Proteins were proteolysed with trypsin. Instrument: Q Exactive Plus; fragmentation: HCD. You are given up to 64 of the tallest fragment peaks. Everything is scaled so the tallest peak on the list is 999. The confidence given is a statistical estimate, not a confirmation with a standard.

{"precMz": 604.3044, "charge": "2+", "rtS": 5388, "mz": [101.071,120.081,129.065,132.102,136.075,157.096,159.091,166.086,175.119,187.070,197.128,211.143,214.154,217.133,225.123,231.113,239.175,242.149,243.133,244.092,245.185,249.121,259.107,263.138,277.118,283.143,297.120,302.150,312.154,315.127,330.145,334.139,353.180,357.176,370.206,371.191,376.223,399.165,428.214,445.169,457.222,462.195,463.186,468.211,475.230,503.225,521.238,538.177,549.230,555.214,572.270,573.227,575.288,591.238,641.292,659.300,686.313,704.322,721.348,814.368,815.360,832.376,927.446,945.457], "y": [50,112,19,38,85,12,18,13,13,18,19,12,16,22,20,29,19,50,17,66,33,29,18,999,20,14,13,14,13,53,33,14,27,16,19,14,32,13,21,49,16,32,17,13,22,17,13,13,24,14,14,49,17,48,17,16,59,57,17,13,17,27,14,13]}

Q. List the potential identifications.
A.
  EFADQLQIPF, 99%

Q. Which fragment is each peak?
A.
| m/z | ion |
|---|---|
| 263.138 | y2 |
| 120.081 | imm. F |
| 244.092 | internal DQ |
| 686.313 | b6-18 |
| 704.322 | b6 |
| 315.127 | internal ADQ |
| 101.071 | imm. Q |
| 242.149 | internal QL |
| 573.227 | b5-18 |
| 445.169 | b4-18 |
| 591.238 | b5 |
| 330.145 | b3-18 |
| 462.195 | internal FADQ |
| 376.223 | y3 |
| 249.121 | a2 |
| 832.376 | b7 |
| 428.214 | internal ADQL |
| 277.118 | b2 |
| 370.206 | internal QLQ |
| 187.070 | internal AD |
| 259.107 | b2-18 |
| 463.186 | b4 |
| 815.360 | b7-17 |
| 214.154 | internal QL-28 |
| 357.176 | internal DQL |
| 927.446 | b8-18 |
| 334.139 | internal FAD |
| 166.086 | y1 |
| 814.368 | b7-18 |
| 945.457 | b8 |
| 211.143 | internal IP |

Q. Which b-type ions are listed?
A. b2, b4, b5, b6, b7 and b8.

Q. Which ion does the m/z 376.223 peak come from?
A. The ion observed at m/z 376.223 is y3. It represents the last 3 residues (IPF), charge 1+.